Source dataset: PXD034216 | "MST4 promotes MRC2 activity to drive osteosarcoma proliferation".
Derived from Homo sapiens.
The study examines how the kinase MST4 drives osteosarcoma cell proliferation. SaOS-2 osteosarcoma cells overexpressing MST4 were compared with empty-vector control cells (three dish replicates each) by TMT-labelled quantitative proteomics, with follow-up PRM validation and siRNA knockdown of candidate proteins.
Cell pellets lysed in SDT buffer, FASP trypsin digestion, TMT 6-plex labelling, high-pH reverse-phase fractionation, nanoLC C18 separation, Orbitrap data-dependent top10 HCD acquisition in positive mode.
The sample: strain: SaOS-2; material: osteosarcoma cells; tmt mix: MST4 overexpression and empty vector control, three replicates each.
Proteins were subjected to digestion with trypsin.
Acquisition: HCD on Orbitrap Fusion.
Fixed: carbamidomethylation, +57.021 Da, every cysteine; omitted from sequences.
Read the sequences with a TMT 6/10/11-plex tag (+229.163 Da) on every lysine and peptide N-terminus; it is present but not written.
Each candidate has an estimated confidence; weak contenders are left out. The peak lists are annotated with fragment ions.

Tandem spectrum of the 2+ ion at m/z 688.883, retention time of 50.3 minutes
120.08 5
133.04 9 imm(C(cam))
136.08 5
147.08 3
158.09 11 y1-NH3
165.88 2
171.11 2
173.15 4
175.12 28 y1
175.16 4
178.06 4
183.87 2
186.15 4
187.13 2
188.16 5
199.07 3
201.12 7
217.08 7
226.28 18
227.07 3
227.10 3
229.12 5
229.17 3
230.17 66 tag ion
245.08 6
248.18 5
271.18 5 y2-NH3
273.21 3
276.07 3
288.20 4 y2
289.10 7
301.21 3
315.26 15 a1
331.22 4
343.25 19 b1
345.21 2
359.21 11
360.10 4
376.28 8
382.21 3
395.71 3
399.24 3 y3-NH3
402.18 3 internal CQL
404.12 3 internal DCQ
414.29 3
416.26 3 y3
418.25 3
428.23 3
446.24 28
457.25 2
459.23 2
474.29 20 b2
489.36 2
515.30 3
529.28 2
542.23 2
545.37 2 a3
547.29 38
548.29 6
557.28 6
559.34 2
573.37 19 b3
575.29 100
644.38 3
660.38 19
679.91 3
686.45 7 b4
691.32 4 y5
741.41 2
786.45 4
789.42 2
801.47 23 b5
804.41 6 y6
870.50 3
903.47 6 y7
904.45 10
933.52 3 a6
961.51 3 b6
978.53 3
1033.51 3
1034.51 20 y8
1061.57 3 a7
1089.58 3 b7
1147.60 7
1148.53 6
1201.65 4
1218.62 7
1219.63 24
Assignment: IMVLDCQLR
Conf.: confident, 99%
Mods: only the fixed ones
Intensity explained: 39%
Bond coverage: 8 of 8
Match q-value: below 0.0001
Species: Homo sapiens
Measured neutral mass: 1375.751 Da
Order not shown by the fragments: none